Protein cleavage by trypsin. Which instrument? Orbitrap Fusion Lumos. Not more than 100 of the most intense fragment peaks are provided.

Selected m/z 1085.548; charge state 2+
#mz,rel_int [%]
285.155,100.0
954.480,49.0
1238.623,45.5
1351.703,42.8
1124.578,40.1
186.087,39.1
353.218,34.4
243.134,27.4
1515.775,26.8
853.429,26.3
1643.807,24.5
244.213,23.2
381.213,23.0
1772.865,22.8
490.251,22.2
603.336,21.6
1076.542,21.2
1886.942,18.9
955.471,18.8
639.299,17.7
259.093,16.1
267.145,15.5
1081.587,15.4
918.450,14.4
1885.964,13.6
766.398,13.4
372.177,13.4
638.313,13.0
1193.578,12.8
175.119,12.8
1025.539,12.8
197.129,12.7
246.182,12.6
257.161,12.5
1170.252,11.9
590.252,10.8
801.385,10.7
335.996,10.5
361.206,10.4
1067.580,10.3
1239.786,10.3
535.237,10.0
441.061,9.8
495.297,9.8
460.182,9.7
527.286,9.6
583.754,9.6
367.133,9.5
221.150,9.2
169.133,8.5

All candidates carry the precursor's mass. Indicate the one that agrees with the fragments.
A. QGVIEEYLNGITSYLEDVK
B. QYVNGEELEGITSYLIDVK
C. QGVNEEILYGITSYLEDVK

Option A, QGVIEEYLNGITSYLEDVK. Number of matched b and y ions: 17 for A, 2 for B and 12 for C.

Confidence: 99%
Peak identities: b3 at 285.155; y8 at 954.480; y11 at 1238.623; y12 at 1351.703; y10 at 1124.578; b2 at 186.087; internal IE at 243.134; y7 at 853.429; y14 at 1643.807; b4-17 at 381.213; y15 at 1772.865; y4 at 490.251; y5 at 603.336; p-18(2+) at 1076.542; b6-17 at 639.299; internal EE at 259.093; b3-18 at 267.145; y16 at 1885.964; y6 at 766.398; internal IEE at 372.177; b6-18 at 638.313; y2 at 246.182; a3 at 257.161; b7-18 at 801.385; y3 at 361.206; y9 at 1067.580; internal IEEY at 535.237; b5 at 527.286